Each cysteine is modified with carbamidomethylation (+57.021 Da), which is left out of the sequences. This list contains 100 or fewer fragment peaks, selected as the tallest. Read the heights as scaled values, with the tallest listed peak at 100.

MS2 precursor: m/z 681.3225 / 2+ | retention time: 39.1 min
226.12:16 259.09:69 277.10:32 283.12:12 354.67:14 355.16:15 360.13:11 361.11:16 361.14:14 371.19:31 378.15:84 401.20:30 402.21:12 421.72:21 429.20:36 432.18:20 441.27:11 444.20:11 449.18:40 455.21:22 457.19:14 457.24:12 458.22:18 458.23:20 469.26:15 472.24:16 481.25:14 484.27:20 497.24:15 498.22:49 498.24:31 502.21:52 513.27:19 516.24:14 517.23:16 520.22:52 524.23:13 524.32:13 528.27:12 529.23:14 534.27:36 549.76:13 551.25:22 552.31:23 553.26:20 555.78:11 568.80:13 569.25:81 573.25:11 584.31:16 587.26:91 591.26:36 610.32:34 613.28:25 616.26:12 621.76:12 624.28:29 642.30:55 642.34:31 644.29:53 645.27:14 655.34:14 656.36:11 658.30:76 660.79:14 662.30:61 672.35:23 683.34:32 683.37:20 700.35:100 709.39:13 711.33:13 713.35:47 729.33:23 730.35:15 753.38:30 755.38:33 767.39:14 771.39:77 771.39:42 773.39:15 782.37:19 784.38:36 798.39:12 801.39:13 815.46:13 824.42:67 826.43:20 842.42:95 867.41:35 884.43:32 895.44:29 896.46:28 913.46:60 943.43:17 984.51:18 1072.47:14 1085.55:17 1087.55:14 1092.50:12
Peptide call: SLAEDALAAAATEE (99%)
Formula: C56H92N14O25; Theoretical neutral mass: 1360.6358 Da; Intensity explained: 46%; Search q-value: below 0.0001; From protein: Molybdopterin-guanine dinucleotide biosynthesis protein A (CCNA_02098, A0A0H3C9I1); Taxon: Caulobacter vibrioides; Precursor neutral mass: 1360.630 Da
Peak annotations: 259.09 [y2-H2O] | 277.10 [y2] | 378.15 [y3] | 401.20 [b4] | 429.20 [int LAED] | 449.18 [y4] | 498.22 [b5-H2O] | 502.21 [y5-H2O] | 516.24 [b5] | 520.22 [y5] | 569.25 [b6-H2O] | 573.25 [y6-H2O] | 587.26 [b6] | 591.26 [y6] | 644.29 [y7-H2O] | 662.30 [y7] | 672.35 [a7] | 700.35 [b7] | 753.38 [b8-H2O] | 771.39 [b8] | 824.42 [b9-H2O] | 842.42 [b9] | 895.44 [b10-H2O] | 913.46 [b10] | 943.43 [y10-H2O] | 1072.47 [y11-H2O] | 1085.55 [b12]

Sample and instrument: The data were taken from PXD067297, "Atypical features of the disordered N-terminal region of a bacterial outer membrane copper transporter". Taxon: Caulobacter vibrioides NA1000. Proteins were cut into peptides with trypsin. The instrument was timsTOF Pro.